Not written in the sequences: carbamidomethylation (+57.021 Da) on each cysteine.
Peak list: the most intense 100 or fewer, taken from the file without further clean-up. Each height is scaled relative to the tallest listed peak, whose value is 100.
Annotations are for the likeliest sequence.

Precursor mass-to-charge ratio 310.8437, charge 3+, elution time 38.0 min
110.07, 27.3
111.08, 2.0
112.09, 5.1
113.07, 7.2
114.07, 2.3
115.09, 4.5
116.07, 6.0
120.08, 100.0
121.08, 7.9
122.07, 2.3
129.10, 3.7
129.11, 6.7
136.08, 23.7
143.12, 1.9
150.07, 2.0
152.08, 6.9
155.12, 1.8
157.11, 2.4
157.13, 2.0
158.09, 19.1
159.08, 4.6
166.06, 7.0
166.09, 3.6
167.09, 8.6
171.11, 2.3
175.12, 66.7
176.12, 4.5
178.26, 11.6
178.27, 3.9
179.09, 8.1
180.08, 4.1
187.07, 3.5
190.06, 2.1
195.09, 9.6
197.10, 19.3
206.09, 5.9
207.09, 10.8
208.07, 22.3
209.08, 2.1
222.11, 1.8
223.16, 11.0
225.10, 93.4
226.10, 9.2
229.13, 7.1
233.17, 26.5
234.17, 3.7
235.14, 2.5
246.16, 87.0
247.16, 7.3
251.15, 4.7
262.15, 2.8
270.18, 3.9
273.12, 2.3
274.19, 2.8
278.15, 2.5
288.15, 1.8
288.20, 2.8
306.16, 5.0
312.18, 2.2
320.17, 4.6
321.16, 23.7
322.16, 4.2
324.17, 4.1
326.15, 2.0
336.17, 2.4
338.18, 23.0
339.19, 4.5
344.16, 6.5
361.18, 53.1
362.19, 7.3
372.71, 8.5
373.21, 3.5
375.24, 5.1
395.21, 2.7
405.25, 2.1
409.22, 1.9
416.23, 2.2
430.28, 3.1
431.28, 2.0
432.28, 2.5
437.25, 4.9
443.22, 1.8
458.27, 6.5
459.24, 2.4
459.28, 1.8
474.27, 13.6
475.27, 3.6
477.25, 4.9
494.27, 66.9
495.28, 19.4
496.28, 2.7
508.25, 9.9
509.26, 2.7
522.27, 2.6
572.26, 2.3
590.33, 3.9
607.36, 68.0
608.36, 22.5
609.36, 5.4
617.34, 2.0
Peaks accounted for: 175.12 [y1 +R] | 338.18 [y2 +Y] | 607.36 [y5 +IGV] | 372.71 [y6²⁺ +H] | 416.23 [y7²⁺ +S] | 324.17 [b3 +VSH] | 437.25 [b4 +I] | 494.27 [b5 +G] | 157.11 [y1-H2O] | 158.09 [y1-NH3] | 320.17 [y2-H2O] | 321.16 [y2-NH3] | 477.25 [y4-NH3] | 590.33 [y5-NH3] | 306.16 [b3-H2O] | 270.18 [IGV internal] | 395.21 [SHIG internal] | 110.07 [H immonium] | 112.09 [R-NH3 immonium] | 136.08 [Y immonium] | 111.08 [H immonium M+1] | 176.12 [y1 M+1] | 322.16 [y2-NH3 M+1] | 339.19 [y2 M+1] | 373.21 [y6²⁺ M+1] | 495.28 [b5 M+1] | 496.28 [b5 M+2] | 608.36 [y5 M+1] | 609.36 [y5 M+2]
Proposed peptides: {"VSHIGVYR": "high"}
Chemical formula: C42H67N13O11 | Calculated mass: 929.5083 Da | Error: +1.0 ppm | Share of listed intensity explained: 39% | Cleavages seen: 7 of 7 | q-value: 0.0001

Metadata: Species of origin: Rhizobium etli CFN 42. Experimental condition: strain: CFN42; material: free-living cells; setting: free-living culture; time: 6 h growth; medium: minimal medium with ammonium chloride and succinate. Digestion enzyme: trypsin. Peptides were fragmented with HCD and the spectra were recorded on LTQ.